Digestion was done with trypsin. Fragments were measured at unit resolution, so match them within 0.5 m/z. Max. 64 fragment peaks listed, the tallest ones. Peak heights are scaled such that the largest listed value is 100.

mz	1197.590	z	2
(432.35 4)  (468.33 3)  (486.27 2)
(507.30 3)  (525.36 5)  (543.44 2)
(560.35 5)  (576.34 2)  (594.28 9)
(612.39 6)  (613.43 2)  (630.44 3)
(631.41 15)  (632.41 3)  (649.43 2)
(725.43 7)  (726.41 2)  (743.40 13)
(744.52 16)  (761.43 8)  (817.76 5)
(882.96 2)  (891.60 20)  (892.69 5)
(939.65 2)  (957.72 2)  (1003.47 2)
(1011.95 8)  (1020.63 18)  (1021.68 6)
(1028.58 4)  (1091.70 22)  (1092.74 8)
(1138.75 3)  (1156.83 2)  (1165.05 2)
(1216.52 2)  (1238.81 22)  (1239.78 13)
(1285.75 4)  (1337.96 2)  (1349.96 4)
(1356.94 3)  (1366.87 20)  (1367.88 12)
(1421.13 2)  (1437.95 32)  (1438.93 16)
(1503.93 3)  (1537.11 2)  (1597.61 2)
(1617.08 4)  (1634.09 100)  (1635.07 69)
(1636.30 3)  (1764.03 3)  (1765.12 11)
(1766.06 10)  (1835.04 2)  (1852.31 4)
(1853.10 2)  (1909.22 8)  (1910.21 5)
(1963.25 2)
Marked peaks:
432.35: y4
468.33: b5-H2O
486.27: b5
525.36: b6-H2O
560.35: y5
612.39: b7-H2O
630.44: b7
631.41: y6
632.41: y6 M+1
743.40: b8-H2O
744.52: y7
761.43: b8
817.76: y15²⁺
891.60: y8
892.69: y8 M+1
939.65: b10-H2O
957.72: b10
1011.95: y19²⁺
1020.63: y9
1021.68: y9 M+1
1028.58: b11
1091.70: y10
1092.74: y10 M+1
1138.75: b12-H2O
1156.83: b12
1238.81: y11
1239.78: y11 M+1
1285.75: b13-H2O
1366.87: y12
1367.88: y12 M+1
1437.95: y13
1438.93: y13 M+1
1503.93: b15
1537.11: y14
1617.08: y15-NH3
1634.09: y15
1635.07: y15 M+1
1764.03: b17
1765.12: y16
1766.06: y16 M+1
1909.22: y18
1910.21: y18 M+1
1963.25: b19
Candidate peptides:
#1 EGADLGSMPVAQFAEFLAQAVSR: 99%
Modified residues: none | Elemental formula: C105H164N28O34S | Theoretical neutral mass: 2393.1685 Da | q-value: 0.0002 | Stretches of unproven order: E1-D4, G6-S7, A20-R23